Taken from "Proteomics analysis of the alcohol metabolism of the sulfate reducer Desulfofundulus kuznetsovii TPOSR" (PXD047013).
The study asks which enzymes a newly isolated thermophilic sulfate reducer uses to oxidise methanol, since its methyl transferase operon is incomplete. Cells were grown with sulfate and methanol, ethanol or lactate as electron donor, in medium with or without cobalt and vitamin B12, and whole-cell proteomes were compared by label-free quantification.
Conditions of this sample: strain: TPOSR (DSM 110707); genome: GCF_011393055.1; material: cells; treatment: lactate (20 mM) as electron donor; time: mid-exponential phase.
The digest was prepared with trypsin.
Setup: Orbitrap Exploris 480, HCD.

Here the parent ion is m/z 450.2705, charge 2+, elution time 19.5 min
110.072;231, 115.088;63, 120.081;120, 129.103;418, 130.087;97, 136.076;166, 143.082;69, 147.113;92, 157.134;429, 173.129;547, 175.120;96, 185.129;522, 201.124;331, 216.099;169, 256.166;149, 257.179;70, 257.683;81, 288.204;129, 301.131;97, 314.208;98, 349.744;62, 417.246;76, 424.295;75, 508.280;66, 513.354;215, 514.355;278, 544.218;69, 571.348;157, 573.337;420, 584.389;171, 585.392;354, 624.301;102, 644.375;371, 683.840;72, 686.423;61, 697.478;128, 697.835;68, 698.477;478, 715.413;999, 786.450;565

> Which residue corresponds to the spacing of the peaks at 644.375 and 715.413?
The gap is 71.038, which matches alanine (A), residue mass 71.037.

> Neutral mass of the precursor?
898.526 Da, obtained as 2 × (m/z − 1.00728).

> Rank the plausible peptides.
1. IAAAGVEIR | 0.99

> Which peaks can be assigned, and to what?
y1 +R = 175.12; y2 +I = 288.20; y3 +E = 417.25; y5 +GV = 573.34; y6 +A = 644.38; y7 +A = 715.41; y8 +A = 786.45; b2 +IA = 185.13; b3 +A = 256.17; a2 = 157.13; internal AA-CO = 115.09; internal AA = 143.08

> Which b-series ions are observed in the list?
b2 and b3.

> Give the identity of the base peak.
That peak, m/z 715.413, is y7: the last 7 residues (AAGVEIR), charge 1+.

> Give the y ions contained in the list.
y1, y2, y3, y5, y6, y7 and y8.